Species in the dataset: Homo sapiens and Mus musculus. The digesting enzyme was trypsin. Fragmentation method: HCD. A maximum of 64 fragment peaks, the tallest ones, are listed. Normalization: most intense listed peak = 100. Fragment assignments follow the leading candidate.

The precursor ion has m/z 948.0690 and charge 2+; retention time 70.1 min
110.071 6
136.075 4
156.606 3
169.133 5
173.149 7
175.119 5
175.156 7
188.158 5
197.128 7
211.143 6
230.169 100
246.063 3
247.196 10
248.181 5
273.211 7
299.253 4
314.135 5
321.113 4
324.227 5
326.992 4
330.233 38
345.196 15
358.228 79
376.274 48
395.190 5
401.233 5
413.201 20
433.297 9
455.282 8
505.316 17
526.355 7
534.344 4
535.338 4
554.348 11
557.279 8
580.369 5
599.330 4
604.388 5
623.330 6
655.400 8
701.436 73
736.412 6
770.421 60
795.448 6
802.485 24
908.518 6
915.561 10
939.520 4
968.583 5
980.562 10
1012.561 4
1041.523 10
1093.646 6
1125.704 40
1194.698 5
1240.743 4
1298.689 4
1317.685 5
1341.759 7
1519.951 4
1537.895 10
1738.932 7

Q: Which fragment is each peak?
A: 376.274: y1 +K[+229.1629] | 505.316: y2 +E | 604.388: y3 +V | 701.436: y4 +P | 802.485: y5 +T | 915.561: y6 +L | 1125.704: y8 +PL | 1240.743: y9 +D | 1341.759: y10 +T | 1537.895: y12 +PV | 358.228: b1 +[+229.1629]-Q | 455.282: b2 +P | 554.348: b3 +V | 655.400: b4 +T | 770.421: b5 +D | 980.562: b7 +PL | 1093.646: b8 +L | 1194.698: b9 +T | 330.233: a1 | 526.355: a3 | 169.133: internal PV-CO | 197.128: internal PV | 211.143: internal PL | 314.135: internal TDP | 324.227: internal PLL | 413.201: internal PVTD | 230.169: cleaved tag

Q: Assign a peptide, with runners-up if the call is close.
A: {"[+229.1629]-QPVTDPLLTPVEK[+229.1629]": "99%"}

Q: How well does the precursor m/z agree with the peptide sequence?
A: Using the theoretical m/z of 948.0663, one obtains an error of +2.8 ppm.

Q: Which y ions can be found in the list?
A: y1, y2, y3, y4, y5, y6, y8, y9, y10 and y12.

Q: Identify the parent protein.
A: U3 small nucleolar RNA-associated protein 14 homolog A (UTP14A, Q9BVJ6, Homo sapiens), residues 197 to 209; number of other genes with the same peptide: 1.

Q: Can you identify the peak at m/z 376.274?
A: Identity of m/z 376.274: y1 - the last residue (K), charge 1+.